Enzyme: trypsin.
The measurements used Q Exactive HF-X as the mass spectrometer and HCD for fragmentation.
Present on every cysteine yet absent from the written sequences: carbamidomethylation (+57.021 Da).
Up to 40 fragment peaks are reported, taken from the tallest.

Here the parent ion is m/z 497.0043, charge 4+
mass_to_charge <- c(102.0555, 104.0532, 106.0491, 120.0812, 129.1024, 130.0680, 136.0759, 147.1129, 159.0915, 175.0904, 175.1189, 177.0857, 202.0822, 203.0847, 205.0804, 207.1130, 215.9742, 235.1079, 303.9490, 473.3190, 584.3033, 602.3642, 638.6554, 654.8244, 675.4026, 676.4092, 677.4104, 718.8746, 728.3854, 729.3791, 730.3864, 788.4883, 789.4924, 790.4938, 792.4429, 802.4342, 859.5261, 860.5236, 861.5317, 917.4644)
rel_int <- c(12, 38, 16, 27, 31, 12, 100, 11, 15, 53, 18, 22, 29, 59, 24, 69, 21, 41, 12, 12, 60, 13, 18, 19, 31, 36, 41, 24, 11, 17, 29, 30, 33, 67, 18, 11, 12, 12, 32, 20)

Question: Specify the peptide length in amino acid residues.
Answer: 17 amino acid residues.

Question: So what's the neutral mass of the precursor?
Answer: 1983.988 Da, which is the difference m/z − 1.00728 multiplied by 4.

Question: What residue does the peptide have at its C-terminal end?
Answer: Arginine, written R.

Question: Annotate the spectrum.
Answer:
imm. E 102.0555
imm. Y 136.0759
y1 175.1189
a2 207.1130
b2 235.1079
y4 473.3190
y15+++ 584.3033
y5 602.3642
y16+++ 638.6554
y11++ 654.8244
y12++ 718.8746
y7 802.4342
y8 917.4644

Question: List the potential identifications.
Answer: AYSNIKDYIDEAEKVAR
Estimated confidence: high, 99%

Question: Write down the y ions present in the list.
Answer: y1, y4, y5, y7, y8, y11, y12, y15 and y16.

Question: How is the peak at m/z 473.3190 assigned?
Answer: m/z 473.3190 is y4: the last 4 residues (KVAR), charge 1+.